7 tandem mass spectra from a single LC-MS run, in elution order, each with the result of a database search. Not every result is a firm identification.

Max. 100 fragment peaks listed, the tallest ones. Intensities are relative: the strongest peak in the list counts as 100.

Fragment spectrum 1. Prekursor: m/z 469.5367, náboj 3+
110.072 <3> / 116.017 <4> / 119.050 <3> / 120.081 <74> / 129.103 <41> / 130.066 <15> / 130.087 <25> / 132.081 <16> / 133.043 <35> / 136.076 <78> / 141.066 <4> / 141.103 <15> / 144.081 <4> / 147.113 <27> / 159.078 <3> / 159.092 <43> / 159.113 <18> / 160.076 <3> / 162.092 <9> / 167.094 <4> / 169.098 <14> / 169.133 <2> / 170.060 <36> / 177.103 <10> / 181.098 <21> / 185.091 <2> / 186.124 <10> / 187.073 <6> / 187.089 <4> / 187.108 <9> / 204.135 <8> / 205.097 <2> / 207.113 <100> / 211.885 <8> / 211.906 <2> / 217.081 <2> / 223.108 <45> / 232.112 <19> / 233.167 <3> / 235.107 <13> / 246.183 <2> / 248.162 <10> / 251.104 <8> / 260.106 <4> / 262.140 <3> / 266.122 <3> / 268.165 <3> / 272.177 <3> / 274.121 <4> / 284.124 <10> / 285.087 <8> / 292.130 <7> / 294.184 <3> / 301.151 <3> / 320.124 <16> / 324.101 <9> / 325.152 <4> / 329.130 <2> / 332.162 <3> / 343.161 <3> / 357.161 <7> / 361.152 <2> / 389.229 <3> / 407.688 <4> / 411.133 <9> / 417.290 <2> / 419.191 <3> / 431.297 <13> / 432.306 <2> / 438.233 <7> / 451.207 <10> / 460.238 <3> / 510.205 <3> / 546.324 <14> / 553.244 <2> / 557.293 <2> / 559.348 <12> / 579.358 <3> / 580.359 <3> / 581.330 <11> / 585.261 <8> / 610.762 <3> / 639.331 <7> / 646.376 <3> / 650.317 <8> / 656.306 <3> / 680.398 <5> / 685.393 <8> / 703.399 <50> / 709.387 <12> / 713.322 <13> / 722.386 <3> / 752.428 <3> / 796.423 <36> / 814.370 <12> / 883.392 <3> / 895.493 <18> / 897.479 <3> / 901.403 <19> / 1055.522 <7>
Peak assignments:
147.113	y1 +K
262.140	y2 +D
585.261	y4 +H(+57.02)E
656.306	y5 +A
713.322	y6 +G
357.161	y6++
814.370	y7 +T
407.688	y7++
901.403	y8 +S
451.207	y8++
553.244	y10++ +GF
610.762	y11++ +D
129.103	y1-H2O
130.087	y1-NH3
187.089	y3-H2O++
284.124	y4-H2O++
883.392	y8-H2O
274.121	a2
292.130	int GFS
320.124	int DGF
110.072	immonium H
120.081	immonium F
159.092	immonium W
Proposed sequence: WDGFSTGAH(+57.02)EDK [60%]; else WDGFSTGAHE(+57.02)DK [10%]; else another sequence or form [30%]
The peaks do not settle the modification site.
Measured neutral mass: 1405.588 Da

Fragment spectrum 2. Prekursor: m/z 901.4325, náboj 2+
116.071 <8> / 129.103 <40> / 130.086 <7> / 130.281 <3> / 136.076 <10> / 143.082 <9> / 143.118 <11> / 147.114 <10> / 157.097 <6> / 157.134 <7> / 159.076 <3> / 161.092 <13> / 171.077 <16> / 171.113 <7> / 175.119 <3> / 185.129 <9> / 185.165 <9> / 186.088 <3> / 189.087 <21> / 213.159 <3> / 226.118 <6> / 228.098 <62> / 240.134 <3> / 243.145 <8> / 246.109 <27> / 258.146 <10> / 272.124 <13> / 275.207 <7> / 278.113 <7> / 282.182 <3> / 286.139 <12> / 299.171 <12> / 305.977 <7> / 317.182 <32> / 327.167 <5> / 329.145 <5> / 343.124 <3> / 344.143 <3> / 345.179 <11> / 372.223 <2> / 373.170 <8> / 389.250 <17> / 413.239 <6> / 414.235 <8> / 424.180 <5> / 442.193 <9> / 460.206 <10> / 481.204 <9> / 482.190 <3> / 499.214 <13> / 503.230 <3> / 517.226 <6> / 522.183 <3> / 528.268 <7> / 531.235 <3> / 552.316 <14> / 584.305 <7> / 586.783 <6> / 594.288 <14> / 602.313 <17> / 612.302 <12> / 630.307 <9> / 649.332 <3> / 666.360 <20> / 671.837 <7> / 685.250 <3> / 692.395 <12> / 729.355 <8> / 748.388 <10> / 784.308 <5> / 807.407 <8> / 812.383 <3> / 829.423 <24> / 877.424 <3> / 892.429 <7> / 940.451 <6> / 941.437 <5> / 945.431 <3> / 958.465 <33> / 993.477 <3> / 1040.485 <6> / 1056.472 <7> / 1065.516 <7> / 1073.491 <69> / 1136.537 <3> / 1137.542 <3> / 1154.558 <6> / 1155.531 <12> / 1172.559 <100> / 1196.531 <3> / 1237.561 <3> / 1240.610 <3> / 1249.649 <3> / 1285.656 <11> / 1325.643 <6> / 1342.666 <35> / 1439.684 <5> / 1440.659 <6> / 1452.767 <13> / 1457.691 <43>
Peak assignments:
147.114	y1 +K
275.207	y2 +K
389.250	y3 +N
552.316	y4 +Y
666.360	y5 +N
829.423	y6 +Y
958.465	y7 +E
1073.491	y8 +D
1172.559	y9 +V
586.783	y9++
1285.656	y10 +I
1342.666	y11 +G
671.837	y11++
1457.691	y12 +N(+0.98)
729.355	y12++
189.087	b2 +ST
246.109	b3 +G
345.179	b4 +V
460.206	b5 +N(+0.98)
517.226	b6 +G
630.307	b7 +I
129.103	y1-H2O
130.086	y1-NH3
372.223	y3-NH3
649.332	y5-NH3
940.451	y7-H2O
941.437	y7-NH3
1056.472	y8-NH3
1154.558	y9-H2O
1155.531	y9-NH3
1325.643	y11-NH3
1439.684	y12-H2O
1440.659	y12-NH3
171.077	b2-H2O
228.098	b3-H2O
327.167	b4-H2O
442.193	b5-H2O
499.214	b6-H2O
612.302	b7-H2O
161.092	a2
317.182	a4
602.313	a7
892.429	precursor-H2O++
143.118	int GI-CO
157.097	int GV
159.076	int TG
171.113	int GI
185.165	int IV-CO
213.159	int IV
240.134	int TGV-H2O
243.145	int NK
258.146	int TGV
272.124	int GVN(+0.98)
278.113	int YN
286.139	int N(+0.98)GI
329.145	int GVN(+0.98)G
373.170	int TGVN(+0.98)
522.183	int DEYN
136.076	immonium Y
Proposed sequence: STGVN(+0.98)GIVDEYNYNKK [99%]
Matched intensity: 79%; Cleavages seen: 14 of 15; Measured neutral mass: 1800.850 Da

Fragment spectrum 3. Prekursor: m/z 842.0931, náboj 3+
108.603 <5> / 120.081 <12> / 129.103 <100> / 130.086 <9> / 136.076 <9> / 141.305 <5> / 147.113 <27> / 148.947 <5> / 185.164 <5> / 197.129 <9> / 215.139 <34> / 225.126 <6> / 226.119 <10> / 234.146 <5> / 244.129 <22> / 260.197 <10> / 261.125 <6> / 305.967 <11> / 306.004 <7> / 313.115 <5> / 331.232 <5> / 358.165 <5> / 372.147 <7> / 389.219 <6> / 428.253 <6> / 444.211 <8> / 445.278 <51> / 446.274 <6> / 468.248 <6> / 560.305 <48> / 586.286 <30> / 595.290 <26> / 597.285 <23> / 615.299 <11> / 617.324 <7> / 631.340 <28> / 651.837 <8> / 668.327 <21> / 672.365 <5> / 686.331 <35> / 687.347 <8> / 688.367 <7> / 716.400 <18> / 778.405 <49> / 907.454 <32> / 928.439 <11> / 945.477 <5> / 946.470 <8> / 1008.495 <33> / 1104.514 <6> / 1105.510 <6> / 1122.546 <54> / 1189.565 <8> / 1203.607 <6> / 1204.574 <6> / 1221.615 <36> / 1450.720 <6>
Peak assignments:
147.113	y1 +K
260.197	y2 +I
331.232	y3 +A
445.278	y4 +N
560.305	y5 +N(+0.98)
631.340	y6 +A
778.405	y7 +F
907.454	y8 +E
1008.495	y9 +T
1122.546	y10 +N
1221.615	y11 +V
358.165	b3 +ELD
615.299	b5 +KE
686.331	b6 +A
1189.565	b10
595.290	b10++
651.837	b11++ +I
129.103	y1-H2O
130.086	y1-NH3
428.253	y4-NH3
1104.514	y10-H2O
1105.510	y10-NH3
1203.607	y11-H2O
1204.574	y11-NH3
225.126	b2-H2O
468.248	b4-H2O
597.285	b5-H2O
668.327	b6-H2O
928.439	b8-H2O
586.286	b10-H2O++
215.139	a2
244.129	int DK
261.125	int PY
389.219	int PYK
444.211	int DKEA
716.400	int PYKDIV
120.081	immonium F
136.076	immonium Y
Proposed sequence: ELDKEAPYKDIVNTEFAN(+0.98)NAIK via the M+1 peak [85%]; else another sequence or form [15%]
Matched intensity: 87%; Cleavages seen: 15 of 21; Measured neutral mass: 2523.257 Da (M+1 peak)

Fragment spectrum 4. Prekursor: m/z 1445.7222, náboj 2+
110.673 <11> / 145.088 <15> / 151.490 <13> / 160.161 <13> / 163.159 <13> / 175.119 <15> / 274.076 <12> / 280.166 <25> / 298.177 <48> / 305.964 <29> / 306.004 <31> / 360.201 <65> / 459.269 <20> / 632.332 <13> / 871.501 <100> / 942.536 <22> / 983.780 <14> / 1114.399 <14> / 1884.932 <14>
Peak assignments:
175.119	y1 +R
360.201	y3 +GQ
459.269	y4 +V
871.501	y8
942.536	y9 +A
298.177	b3-H2O
Proposed sequence: ITTIFVNNTTYGM(+15.99)TGGQMAPTTLVGQR via the M+2 peak [40%]; else ITTIFVNNTTYGMTGGQM(+15.99)APTTLVGQR via the M+2 peak [15%]; else another sequence or form [45%]
The peaks do not settle the modification site.
Measured neutral mass: 2889.430 Da (M+2 peak)

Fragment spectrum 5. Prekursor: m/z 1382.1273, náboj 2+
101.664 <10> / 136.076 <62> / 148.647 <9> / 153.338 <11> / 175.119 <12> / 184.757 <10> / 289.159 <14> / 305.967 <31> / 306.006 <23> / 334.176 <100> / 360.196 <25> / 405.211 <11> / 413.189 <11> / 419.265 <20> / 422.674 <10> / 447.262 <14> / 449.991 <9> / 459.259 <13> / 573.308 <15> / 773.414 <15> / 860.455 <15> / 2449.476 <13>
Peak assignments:
175.119	y1 +R
289.159	y2 +N
360.196	y3 +A
459.259	y4 +V
573.308	y5 +N
773.414	y7 +SL
860.455	y8 +S
334.176	b3 +IGY
447.262	b4 +I
419.265	a4
136.076	immonium Y
Proposed sequence: IGYIVAN(+0.98)GQM(+15.99)DDFDDVMSSLNVANR via the M+2 peak [85%]; else another sequence or form [15%]
Matched intensity: 67%; Cleavages seen: 9 of 24; From protein: Aminotransferase (CD630_28280, Q183R4); Protein's organism: Clostridioides difficile; Measured neutral mass: 2762.240 Da (M+2 peak)

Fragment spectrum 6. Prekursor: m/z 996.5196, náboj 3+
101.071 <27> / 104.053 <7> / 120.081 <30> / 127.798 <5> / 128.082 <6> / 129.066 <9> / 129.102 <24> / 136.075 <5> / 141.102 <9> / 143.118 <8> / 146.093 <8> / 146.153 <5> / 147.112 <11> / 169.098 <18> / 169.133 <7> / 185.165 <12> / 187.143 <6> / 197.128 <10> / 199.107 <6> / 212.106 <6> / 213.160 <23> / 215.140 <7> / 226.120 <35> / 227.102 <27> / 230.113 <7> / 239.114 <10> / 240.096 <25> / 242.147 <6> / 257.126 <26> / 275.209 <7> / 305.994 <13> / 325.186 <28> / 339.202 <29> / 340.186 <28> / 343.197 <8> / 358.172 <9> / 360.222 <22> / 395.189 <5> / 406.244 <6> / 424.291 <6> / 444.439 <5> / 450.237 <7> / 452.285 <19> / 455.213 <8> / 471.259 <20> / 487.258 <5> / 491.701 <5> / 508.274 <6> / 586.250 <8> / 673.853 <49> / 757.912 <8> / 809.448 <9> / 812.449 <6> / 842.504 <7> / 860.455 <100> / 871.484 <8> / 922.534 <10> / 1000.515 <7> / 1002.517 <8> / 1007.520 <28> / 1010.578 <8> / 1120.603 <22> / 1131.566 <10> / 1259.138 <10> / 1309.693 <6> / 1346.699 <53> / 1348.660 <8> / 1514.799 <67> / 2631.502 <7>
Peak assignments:
147.112	y1 +K
275.209	y2 +K
406.244	y3 +M
860.455	y7
1007.520	y8 +F
1120.603	y9 +L
1346.699	y11 +PE
673.853	y11++
1514.799	y13 +PA
215.140	b2 +LT
343.197	b3 +Q
471.259	b4 +Q
809.448	b7 +PQI
922.534	b8 +I
129.102	y1-H2O
197.128	b2-H2O
325.186	b3-H2O
187.143	a2
129.066	int AG
141.102	int PA-CO
169.098	int PA
199.107	int PE-CO
226.120	int QP
227.102	int PE
230.113	int TQ
257.126	int QQ
339.202	int PQI
340.186	int PEL
358.172	int TQQ
395.189	int PAPE
452.285	int PQII
455.213	int PVEE
487.258	int PELF
508.274	int PAPEL
586.250	int PVEEM
101.071	immonium Q
104.053	immonium M
120.081	immonium F
Proposed sequence: LTQQPQIISFAGGMPAPELFPVEEMKK via the M+1 peak [99%]
Matched intensity: 74%; Cleavages seen: 13 of 26; From protein: Aminotransferase (CD630_36640, Q181R8); Protein's organism: Clostridioides difficile; Measured neutral mass: 2986.537 Da (M+1 peak)

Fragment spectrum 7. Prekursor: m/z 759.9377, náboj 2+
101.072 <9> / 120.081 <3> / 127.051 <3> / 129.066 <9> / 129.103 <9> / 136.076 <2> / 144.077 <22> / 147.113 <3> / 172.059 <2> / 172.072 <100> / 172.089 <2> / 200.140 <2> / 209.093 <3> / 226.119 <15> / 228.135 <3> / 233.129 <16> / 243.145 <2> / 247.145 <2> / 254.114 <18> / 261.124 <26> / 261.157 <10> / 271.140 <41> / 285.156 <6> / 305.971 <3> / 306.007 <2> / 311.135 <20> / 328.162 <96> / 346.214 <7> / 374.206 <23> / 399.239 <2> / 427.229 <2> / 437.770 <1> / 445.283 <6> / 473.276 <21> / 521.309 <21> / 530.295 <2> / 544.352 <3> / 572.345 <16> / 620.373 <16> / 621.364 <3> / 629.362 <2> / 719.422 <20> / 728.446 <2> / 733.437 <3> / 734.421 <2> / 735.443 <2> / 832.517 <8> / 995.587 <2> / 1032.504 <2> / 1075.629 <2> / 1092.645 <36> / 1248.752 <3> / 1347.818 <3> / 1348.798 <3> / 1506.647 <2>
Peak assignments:
147.113	y1 +K
261.157	y2 +N
521.309	y4 +FL
620.373	y5 +V
995.587	y8 +YIV
1092.645	y9 +P
1248.752	y11 +GV
1347.818	y12 +V
172.072	b1 +(+43.01)-Q
271.140	b2 +V
328.162	b3 +G
427.229	b4 +V
129.103	y1-H2O
1075.629	y9-NH3
254.114	b2-NH3
311.135	b3-NH3
144.077	a1
243.145	a2
200.140	int LN-CO
228.135	int LN
233.129	int PY-CO
247.145	int VF
261.124	int PY
346.214	int VVF
374.206	int PYI
473.276	int VPYI
572.345	int PYIVV
101.072	immonium Q
120.081	immonium F
136.076	immonium Y
Proposed sequence: (+43.01)-QVGVPYIVVFLNK [90%]
Matched intensity: 83%; Cleavages seen: 9 of 12; From protein: Elongation factor Tu (tuf1, Q18CE4); Protein's organism: Clostridioides difficile; Measured neutral mass: 1517.861 Da

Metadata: The sample was obtained from Clostridioides difficile 630. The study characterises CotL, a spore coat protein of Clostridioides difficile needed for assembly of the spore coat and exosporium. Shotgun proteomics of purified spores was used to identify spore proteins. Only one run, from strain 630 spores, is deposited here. Sample details: strain: 630; material: spores; extract: total spore proteins, urea 8 M. Digestion: trypsin. Instrument = Q Exactive HF; fragmentation = HCD.